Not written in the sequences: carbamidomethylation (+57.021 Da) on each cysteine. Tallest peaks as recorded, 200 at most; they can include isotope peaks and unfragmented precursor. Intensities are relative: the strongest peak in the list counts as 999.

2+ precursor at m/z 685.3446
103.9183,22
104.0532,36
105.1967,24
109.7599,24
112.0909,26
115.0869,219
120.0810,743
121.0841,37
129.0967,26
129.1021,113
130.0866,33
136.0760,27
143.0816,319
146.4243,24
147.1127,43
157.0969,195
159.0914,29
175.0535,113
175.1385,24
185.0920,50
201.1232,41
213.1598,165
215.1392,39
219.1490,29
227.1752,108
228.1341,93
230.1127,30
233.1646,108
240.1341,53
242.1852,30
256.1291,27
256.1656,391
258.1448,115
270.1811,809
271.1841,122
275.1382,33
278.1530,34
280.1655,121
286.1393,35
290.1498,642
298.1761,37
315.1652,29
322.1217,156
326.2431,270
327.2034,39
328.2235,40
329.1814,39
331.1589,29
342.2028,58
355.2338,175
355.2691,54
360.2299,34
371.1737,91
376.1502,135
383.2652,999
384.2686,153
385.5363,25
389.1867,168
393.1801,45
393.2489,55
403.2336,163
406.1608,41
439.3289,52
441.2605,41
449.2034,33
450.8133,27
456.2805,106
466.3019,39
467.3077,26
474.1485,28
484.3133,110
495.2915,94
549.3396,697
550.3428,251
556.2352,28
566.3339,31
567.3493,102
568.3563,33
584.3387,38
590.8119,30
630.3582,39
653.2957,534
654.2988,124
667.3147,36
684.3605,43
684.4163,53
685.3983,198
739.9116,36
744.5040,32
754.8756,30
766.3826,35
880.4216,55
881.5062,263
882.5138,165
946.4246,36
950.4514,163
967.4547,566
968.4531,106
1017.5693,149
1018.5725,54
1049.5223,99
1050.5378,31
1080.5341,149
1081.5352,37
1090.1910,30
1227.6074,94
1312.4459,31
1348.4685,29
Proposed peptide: [+43.0058]-VFISNIPYDMK
Posterior probability: 0.99
PTMs: carbamylation on the N-terminus | Monoisotopic mass: 1368.6748 Da | Error: -0.1 ppm | Precursor neutral mass: 1368.675 Da
Marked peaks:
ion	m/z
F immonium	120.0810
b2	290.1498
y8	967.4547
y5	653.2957
b1	143.0816
a1	115.0869
b3	403.2336
y9	1080.5341
y3-NH3	376.1502
y5 13C	654.2988
y1-H2O	129.1021
y8 13C	968.4531
y10	1227.6074
y7	880.4216
y3	393.1801
y1	147.1127
F immonium 13C	121.0841
y9 13C	1081.5352
M immonium	104.0532
y6	766.3826
y2	278.1530
y1-NH3	130.0866
internal ISN	315.1652
Y immonium	136.0760

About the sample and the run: Species sampled: Homo sapiens. Sample conditions: material: cells; strain: 143B.TK- and its rho0 derivative (mixed); method: SILAC labelling, Q Exactive; silac mix: rho0 cells versus parental 143B.TK- cells. Digestion: trypsin. Fragmentation technique: HCD.